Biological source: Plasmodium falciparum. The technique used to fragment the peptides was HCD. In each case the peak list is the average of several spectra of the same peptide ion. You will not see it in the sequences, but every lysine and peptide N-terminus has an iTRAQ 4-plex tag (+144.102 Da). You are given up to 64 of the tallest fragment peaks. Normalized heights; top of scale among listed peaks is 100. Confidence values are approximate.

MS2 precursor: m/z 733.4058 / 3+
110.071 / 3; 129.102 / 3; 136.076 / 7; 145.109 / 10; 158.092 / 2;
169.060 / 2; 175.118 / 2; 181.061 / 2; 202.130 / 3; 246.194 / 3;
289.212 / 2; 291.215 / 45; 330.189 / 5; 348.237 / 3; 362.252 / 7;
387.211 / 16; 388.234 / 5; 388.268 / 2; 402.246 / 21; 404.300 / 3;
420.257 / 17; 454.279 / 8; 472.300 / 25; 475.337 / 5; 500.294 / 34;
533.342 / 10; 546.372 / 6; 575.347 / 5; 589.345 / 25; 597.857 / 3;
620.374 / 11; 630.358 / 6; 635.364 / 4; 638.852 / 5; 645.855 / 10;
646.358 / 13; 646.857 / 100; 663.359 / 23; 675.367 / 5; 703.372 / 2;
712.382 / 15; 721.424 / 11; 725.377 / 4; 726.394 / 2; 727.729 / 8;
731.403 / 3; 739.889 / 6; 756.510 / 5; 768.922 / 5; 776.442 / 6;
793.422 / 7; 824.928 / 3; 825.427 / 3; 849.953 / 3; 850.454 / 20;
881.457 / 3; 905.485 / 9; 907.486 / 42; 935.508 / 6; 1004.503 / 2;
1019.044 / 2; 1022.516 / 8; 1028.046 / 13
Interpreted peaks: imm(Y) (136.076) | cleaved tag (145.109) | b1 (202.130) | y1 (291.215) | b2 (330.189) | b3 (387.211) | y2-H2O (402.246) | y2 (420.257) | a4 (472.300) | b4 (500.294) | y3 (533.342) | b8^2 (589.345) | y4 (620.374) | a5 (635.364) | y9-NH3^2 (638.852) | b5 (663.359) | y10-NH3^2 (703.372) | y5 (721.424) | parent-NH3^3 (727.729) | b6 (776.442) | b13-NH3^2 (824.928) | b13-NH3^2 13C (825.427) | y12^2 (849.953) | b7 (905.485) | y7 (907.486) | y8-NH3 (1004.503)
Likeliest peptide: GQGIYIEKNGETSIEK
Confidence in the match: 99%
Molecular formula: C88[13C]9H160N23[15N]3O31
Explained intensity: 54%
Backbone bonds with an ion: 14 of 15
From protein: Glideosome-associated protein 50 (GAP50, Q8I2X3)
Protein positions: 119-134
Species: Plasmodium falciparum